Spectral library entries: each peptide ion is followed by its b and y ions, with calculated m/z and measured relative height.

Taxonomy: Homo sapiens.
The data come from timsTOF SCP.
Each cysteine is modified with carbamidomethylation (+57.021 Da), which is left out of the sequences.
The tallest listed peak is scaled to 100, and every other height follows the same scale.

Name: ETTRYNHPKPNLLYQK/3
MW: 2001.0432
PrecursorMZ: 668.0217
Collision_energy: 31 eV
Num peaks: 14
438.235 24 y3
438.253 27 y7++
550.827 63 y9++
551.319 100 y4
564.283 94 b9++
619.356 65 y10++
669.831 63 b11++
726.373 69 b12++
782.915 58 b13++
864.447 76 b14++
875.499 35 y7
902.411 27 b7
928.476 63 b15++
1100.646 37 y9

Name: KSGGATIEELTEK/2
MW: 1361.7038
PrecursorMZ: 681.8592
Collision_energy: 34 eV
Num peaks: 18
273.156 25 b3
276.155 32 y2
330.177 42 b4
377.203 100 y3
401.214 32 b5
490.287 30 y4
502.262 29 b6
615.346 36 b7
619.330 20 y5
744.389 4 b8
748.372 17 y6
861.456 7 y7
873.431 32 b9
962.504 24 y8
986.515 21 b10
1087.563 21 b11
1147.584 3 y11
1234.616 41 y12

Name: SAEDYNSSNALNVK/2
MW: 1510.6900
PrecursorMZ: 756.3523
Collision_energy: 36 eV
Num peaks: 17
288.119 60 b3
360.224 66 y3
403.146 58 b4
473.308 62 y4
544.345 61 y5
566.209 61 b5
658.388 49 y6
680.252 52 b6
745.420 100 y7
767.284 35 b7
832.452 55 y8
854.316 39 b8
946.495 67 y9
1109.559 74 y10
1152.480 70 b11
1224.585 41 y11
1353.628 33 y12

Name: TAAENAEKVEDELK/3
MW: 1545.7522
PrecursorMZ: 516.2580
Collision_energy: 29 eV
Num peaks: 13
389.239 33 y3
495.261 13 y8++
504.266 52 y4
587.801 48 y10++
633.309 63 y5
644.289 47 b12++
652.322 44 y11++
687.841 100 y12++
723.360 40 y13++
732.377 26 y6
860.472 40 y7
989.515 41 y8
1060.552 31 y9

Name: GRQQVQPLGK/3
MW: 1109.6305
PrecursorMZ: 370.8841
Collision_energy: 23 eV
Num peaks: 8
317.218 54 y3
342.188 58 b3
414.271 97 y4
470.247 76 b4
542.330 67 y5
569.315 100 b5
641.398 27 y6
697.374 43 b6

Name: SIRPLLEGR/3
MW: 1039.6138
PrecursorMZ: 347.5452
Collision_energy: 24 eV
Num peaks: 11
232.140 24 y2
357.224 48 b3
361.183 100 y3
420.756 39 y7++
454.277 22 b4
474.267 42 y4
477.298 32 y8++
567.361 30 b5
587.351 22 y5
680.445 28 b6
684.404 21 y6

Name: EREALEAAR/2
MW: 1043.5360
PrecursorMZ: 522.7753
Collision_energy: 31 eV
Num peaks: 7
317.193 84 y3
446.236 92 y4
599.315 100 b5
630.357 86 y6
728.357 50 b6
799.394 36 b7
870.432 78 b8

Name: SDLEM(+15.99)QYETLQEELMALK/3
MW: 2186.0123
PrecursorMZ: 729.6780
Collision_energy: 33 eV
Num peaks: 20
260.197 97 y2
316.150 95 b3
331.234 82 y3
445.193 70 b4
462.274 67 y4
481.255 71 y8++
537.797 87 y9++
575.359 73 y5
592.228 88 b5
652.842 86 y11++
704.401 100 y6
720.287 45 b6
798.403 63 y13++
833.444 66 y7
883.350 52 b7
961.502 62 y8
1012.393 62 b8
1074.586 44 y9
1113.440 58 b9
1175.634 48 y10

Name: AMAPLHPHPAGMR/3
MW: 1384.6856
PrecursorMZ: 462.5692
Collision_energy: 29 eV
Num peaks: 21
266.139 30 y5++
274.122 29 b3
306.159 18 y2
334.668 22 y6++
363.181 14 y3
383.195 64 y7++
434.218 34 y4
451.724 28 y8++
508.266 24 y9++
531.271 60 y5
556.793 23 y10++
592.311 56 y11++
606.294 16 b12++
621.318 5 b6
657.832 26 y12++
668.330 35 y6
718.370 13 b7
765.382 100 y7
902.441 20 y8
1015.525 13 y9
1112.578 10 y10

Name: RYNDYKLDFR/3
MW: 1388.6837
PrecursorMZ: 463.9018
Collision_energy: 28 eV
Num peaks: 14
320.172 50 b2
322.187 66 y2
339.700 46 y5++
421.232 10 y6++
434.215 64 b3
437.214 50 y3
477.246 55 b7++
534.759 67 b8++
549.242 39 b4
550.298 100 y4
678.393 57 y5
712.305 93 b5
840.400 44 b6
841.457 25 y6

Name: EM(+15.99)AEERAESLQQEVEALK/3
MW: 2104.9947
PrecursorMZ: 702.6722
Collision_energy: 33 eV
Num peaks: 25
260.197 52 y2
277.085 49 b2
331.234 34 y3
408.727 86 y7++
460.277 52 y4
472.756 12 y8++
481.698 61 b8++
525.214 41 b9++
529.298 79 y9++
559.345 80 y5
645.785 46 b11++
688.388 74 y6
709.814 63 b12++
750.904 67 y13++
762.309 22 b6
774.336 72 b13++
816.446 100 y7
823.870 57 b14++
833.346 28 b7
879.947 28 y15++
888.391 49 b15++
915.466 46 y16++
944.505 38 y8
1049.420 23 b9
1162.505 30 b10

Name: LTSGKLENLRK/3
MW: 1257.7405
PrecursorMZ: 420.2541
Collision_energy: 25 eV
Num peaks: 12
386.737 17 y6++
416.298 29 y3
450.785 40 y7++
479.296 27 y8++
487.287 13 b5
522.812 100 y9++
530.341 6 y4
573.336 19 y10++
659.383 18 y5
772.468 25 y6
900.562 16 y7
957.584 16 y8

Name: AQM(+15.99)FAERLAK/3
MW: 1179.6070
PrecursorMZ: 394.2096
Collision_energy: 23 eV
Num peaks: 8
308.692 100 y5++
417.745 77 y7++
487.335 59 y4
491.263 90 y8++
494.207 60 b4
616.378 45 y5
687.415 37 y6
834.483 47 y7

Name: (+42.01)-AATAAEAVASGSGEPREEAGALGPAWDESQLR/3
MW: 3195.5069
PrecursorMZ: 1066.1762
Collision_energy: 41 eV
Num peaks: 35
286.140 13 b3
357.177 65 b4
428.214 58 b5
503.294 100 y4
551.270 88 y9++
557.257 65 b6
579.781 59 y10++
628.294 64 b7
636.323 73 y11++
727.362 76 b8
735.870 78 y14++
747.363 50 y6
798.399 60 b9
799.376 55 b17++
885.431 42 b10
927.927 51 b20++
933.442 35 y7
942.453 34 b11
963.445 77 b21++
991.490 41 y18++
1019.987 94 b22++
1029.485 23 b12
1048.498 25 b23++
1056.011 90 y19++
1084.522 37 y20++
1086.506 70 b13
1101.532 37 y9
1128.038 64 y21++
1156.549 61 y22++
1158.554 76 y10
1215.549 39 b14
1235.583 14 y24++
1285.118 39 y25++
1320.636 69 y26++
1470.734 25 y14